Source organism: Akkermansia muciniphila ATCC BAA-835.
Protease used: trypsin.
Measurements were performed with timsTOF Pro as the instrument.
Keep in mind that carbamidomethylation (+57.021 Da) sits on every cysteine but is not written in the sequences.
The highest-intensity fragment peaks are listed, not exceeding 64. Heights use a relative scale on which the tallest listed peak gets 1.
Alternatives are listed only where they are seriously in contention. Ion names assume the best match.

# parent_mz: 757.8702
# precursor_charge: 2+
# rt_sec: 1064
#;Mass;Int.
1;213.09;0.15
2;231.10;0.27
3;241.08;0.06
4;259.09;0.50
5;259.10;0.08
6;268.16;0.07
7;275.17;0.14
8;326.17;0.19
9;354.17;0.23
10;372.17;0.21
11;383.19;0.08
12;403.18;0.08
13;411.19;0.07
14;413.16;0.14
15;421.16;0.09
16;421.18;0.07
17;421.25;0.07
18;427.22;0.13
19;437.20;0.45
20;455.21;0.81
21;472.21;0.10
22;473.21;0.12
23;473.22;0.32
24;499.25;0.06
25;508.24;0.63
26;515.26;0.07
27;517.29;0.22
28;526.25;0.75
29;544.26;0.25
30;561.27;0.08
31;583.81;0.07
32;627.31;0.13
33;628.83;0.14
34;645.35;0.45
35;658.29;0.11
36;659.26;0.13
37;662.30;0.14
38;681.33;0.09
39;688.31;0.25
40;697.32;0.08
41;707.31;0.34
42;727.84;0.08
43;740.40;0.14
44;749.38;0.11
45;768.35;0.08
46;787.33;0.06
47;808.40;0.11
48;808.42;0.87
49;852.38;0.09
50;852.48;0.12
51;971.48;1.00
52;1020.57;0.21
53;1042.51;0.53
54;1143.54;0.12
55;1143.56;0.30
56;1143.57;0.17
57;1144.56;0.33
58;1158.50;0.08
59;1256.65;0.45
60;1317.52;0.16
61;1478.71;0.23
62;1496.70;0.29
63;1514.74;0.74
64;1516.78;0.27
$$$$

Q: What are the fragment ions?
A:
- a2, 231.10
- b2-18, 241.08
- b2, 259.09
- y2, 275.17
- b3-18, 354.17
- b3, 372.17
- b4-18, 455.21
- b4, 473.22
- internal-QELQ, 499.25
- y4, 517.29
- b5-18, 526.25
- b5, 544.26
- y10^2, 628.83
- y5, 645.35
- b6, 707.31
- y6, 808.42
- b7-18, 852.38
- y7, 971.48
- y8, 1042.51
- y9, 1143.57
- y10, 1256.65
- precursor, 1514.74

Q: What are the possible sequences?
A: EELTAYYQELQK (confidence 99%)

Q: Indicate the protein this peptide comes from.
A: Enolase (eno_2, A0A6N2VIF9), residues 273 to 284 (other genes whose proteins hold it: 1).